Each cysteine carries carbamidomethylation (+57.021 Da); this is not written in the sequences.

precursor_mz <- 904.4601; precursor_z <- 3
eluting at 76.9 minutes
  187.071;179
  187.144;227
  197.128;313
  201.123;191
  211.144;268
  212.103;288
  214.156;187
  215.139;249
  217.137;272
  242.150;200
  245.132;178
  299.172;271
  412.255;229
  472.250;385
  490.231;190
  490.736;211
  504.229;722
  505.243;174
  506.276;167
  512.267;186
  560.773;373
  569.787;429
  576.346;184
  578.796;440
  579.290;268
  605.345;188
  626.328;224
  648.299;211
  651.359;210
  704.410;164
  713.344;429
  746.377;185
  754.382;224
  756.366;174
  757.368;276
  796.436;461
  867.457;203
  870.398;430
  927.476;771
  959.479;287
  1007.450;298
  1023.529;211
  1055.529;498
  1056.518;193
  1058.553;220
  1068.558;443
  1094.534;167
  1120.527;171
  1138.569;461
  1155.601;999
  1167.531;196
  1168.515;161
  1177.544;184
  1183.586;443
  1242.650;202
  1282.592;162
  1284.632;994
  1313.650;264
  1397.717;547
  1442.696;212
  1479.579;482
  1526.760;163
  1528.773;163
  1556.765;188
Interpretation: DTVRPNLMQTLEGTPVFVHAGPFAN [firm]
Modified residues: none
Peptide ends: one end was not made by the enzyme
Residues the ladder does not order: D1-R4, P5-L7, G13-T14, F17-V18, G21-N25
Ion assignments:
y2-NH3 187.07
b4 472.25
y5 505.24
b10-H2O²⁺ 569.79
b10²⁺ 578.80
b11-H2O²⁺ 626.33
y7 713.34
b7 796.44
b8 927.48
y9 959.48
b9 1055.53
y10 1058.55
b19²⁺ 1068.56
b10-H2O 1138.57
y11 1155.60
y13 1313.65
y14 1442.70
b14 1556.77

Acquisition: Protein digestion was performed with trypsin. The peptide ions were fragmented by HCD.